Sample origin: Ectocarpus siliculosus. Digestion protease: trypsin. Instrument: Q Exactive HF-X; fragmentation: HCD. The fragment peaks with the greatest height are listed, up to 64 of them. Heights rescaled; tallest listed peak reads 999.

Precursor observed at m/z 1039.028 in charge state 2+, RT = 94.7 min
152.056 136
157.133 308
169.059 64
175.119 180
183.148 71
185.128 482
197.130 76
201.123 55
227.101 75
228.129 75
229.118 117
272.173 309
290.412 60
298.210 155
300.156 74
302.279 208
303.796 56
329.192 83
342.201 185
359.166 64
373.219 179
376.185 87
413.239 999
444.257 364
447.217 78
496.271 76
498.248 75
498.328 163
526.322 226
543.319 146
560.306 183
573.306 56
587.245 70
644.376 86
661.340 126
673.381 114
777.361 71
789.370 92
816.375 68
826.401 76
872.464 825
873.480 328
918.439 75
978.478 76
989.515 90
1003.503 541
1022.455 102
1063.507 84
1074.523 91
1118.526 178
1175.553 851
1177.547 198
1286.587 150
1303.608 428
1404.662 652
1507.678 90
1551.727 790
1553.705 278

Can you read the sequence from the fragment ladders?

The precursor m/z of 1039.028 at charge 2+ translates to a neutral mass of 2076.041 Da.

y ladder as read from the C-terminus, with water plus a proton (19.018) as the base:
y1 175.119: +156.101 = R
y2 272.173: +97.054 = P
y3 373.219: +101.046 = T
y4 444.257: +71.038 = A
y5 543.319: +99.062 = V
y6 644.376: +101.057 = T
y8 872.464: +228.088 = a gap that fits M + P, or N + N (order open)
y9 1003.503: +131.039 = M
y10 1118.526: +115.023 = D
y11 1175.553: +57.027 = G
y12 1303.608: +128.055 = Q
y13 1404.662: +101.054 = T
y14 1551.727: +147.065 = F
Between the last y ion and the whole peptide (MH+): 525.32 = an unassigned stretch

b ions, from the N-terminus, starting at a proton (1.007):
b2 185.128: +184.121 = a gap that fits A + L/I (order open)
b3 298.210: +113.082 = L/I
b4 413.239: +115.029 = D
b5 526.322: +113.083 = L/I

Sequence with mass gaps: [184.121 Da]LDLFTQGDM[228.088 Da]TVATPR. Read L as L or I.

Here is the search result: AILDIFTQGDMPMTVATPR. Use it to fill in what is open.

184.121: AI, 184.121 by calculation
228.088: PM, 228.093 by calculation
The whole peptide comes to 2076.038 Da, against 2076.041 measured.

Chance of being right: 0.99
Fragment assignments:
175.119,y1
272.173,y2
373.219,y3
444.257,y4
543.319,y5
644.376,y6
872.464,y8
1003.503,y9
1118.526,y10
1175.553,y11
1303.608,y12
1404.662,y13
1551.727,y14
185.128,b2
298.210,b3
413.239,b4
526.322,b5
1286.587,y12-NH3
157.133,a2
498.328,a5
201.123,int TV
229.118,int LD
342.201,int ILD
376.185,int DIF